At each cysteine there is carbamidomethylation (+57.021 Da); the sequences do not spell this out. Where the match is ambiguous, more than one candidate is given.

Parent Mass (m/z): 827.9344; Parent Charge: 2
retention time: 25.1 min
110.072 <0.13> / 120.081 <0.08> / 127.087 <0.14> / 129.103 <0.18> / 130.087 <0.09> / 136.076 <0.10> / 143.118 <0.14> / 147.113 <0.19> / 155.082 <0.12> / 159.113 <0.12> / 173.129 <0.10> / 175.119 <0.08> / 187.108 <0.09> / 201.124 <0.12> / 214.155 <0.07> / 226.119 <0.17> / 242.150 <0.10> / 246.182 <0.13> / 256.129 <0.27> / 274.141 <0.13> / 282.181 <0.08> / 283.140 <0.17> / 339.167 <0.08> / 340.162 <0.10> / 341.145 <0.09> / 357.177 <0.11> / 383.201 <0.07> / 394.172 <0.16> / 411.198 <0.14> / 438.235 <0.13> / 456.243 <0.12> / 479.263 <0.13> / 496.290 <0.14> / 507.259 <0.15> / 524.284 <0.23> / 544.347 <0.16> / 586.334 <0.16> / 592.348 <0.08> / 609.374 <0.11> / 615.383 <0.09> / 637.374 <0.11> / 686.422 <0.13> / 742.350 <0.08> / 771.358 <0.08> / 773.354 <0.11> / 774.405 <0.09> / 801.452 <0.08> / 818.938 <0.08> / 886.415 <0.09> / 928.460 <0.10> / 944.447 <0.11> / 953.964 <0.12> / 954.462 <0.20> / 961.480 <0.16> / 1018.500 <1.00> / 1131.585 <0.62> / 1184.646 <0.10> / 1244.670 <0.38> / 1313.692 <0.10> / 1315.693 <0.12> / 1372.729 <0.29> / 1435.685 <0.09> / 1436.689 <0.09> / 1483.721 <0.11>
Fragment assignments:
y1	147.113
y2	246.182
y5	544.347
y6	615.383
y7	686.422
y8	801.452
y9	961.480
y10	1018.500
y11	1131.585
y12	1244.670
y14	1372.729
b2	155.082
b3	283.140
b4	340.162
b5	411.198
b6	524.284
b7	637.374
y1-H2O	129.103
y1-NH3	130.087
y9-NH3	944.447
b5-NH3	394.172
b6-NH3	507.259
a2	127.087
a5	383.201
a6	496.290
a7	609.374
internal QI-CO	214.155
internal PQ	226.119
internal QI	242.150
Putative peptide: GPQGALLGCDAAGQIVK
Est. probability: 99%
Next best: -
Modified residues: only the fixed ones | Calculated mass: 1653.8508 Da | Matched intensity: 59% | Protein match: Uncharacterized protein YNL134C (YNL134C, P53912) | Position in protein: 57-73 | Taxon: Saccharomyces cerevisiae | Order not shown by the fragments: G1-P2, G13-I15

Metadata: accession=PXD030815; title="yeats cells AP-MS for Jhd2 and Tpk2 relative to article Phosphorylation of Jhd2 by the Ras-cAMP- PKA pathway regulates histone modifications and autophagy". Biological source: Saccharomyces cerevisiae. The study asks how glucose availability, via the Ras-cAMP-PKA pathway, regulates histone H3K4 trimethylation through phosphorylation of the demethylase Jhd2 by the PKA subunit Tpk2. Affinity purification-mass spectrometry of tagged Jhd2 and Tpk2 from yeast was used to find interacting proteins and to map Jhd2 phosphorylation sites (S321, S340). Conditions of this sample: material: affinity-purified protein complexes from cell lysate; medium: YPD rich medium; time: grown to OD600 1.0; extract: anti-FLAG or IgG bead affinity purification, on-bead trypsin digest. Enzyme: trypsin. Which instrument and fragmentation? Q Exactive HF and HCD.